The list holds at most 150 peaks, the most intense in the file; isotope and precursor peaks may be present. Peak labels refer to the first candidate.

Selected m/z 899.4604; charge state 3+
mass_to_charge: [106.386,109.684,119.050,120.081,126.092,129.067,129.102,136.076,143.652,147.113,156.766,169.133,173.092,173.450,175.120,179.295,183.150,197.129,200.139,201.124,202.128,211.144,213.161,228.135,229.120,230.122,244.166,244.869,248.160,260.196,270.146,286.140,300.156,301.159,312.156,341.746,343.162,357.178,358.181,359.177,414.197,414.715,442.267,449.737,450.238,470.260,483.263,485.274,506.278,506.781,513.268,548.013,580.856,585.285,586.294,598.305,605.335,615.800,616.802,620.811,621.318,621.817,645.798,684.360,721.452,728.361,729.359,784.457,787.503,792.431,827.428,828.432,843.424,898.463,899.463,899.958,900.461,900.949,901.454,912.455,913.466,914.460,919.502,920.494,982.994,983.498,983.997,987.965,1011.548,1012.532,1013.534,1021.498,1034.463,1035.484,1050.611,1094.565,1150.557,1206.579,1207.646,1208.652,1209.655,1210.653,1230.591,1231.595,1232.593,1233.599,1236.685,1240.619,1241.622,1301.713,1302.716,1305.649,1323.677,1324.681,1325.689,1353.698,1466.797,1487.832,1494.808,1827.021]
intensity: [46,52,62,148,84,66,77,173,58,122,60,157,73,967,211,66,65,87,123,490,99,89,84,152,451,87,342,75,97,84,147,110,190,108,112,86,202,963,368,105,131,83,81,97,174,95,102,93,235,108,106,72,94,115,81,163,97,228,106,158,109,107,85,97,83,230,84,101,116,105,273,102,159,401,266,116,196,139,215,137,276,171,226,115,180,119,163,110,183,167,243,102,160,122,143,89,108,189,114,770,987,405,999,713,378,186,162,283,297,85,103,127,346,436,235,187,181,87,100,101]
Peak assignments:
147.113: y1 +K
260.196: y2 +L
1034.463: y8
1230.591: y10 +PV
615.800: y10++
843.424: y14++
728.361: b6
827.428: b7 +V
449.737: b8++ +A
1011.548: b9 +I
506.278: b9++
1240.619: b11 +ND
620.811: b11++
1353.698: b12 +L
1466.797: b13 +L
129.102: y1-H2O
899.463: precursor+++
312.156: internal-PVD
343.162: internal-IND
414.197: internal-AIND
136.076: Imm-Y
506.781: b9++ isotope
621.318: b11++ isotope
621.817: b11++ 2nd isotope
729.359: b6 isotope
828.432: b7 isotope
1231.595: y10 isotope
1232.593: y10 2nd isotope
1233.599: y10 3rd isotope
1241.622: b11 isotope
Rank 1: RDDIEVVAINDLLPVDYMAYMLK (probable)
PTMs: none
Chemical formula: C121H194N28O37S2
Theoretical neutral mass: 2695.3601 Da
Precursor mass error: -0.3 ppm
Matched intensity: 29%
Bond coverage: 10 of 22
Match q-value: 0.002
Observed mass: 2695.359 Da
Order taken from the database: R1-V6, N10-D11, P14-V15, D16-M21

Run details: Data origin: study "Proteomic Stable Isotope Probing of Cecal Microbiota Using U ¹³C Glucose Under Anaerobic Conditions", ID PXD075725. Sample conditions: organism: mouse cecal microbiota; treatment: 100% U-13C glucose labelling; medium: deoxygenated M9 medium with 0.3 g/L sodium thioglycolate; setting: anaerobic incubation. Digest: trypsin. Acquisition: HCD on Orbitrap Fusion Lumos.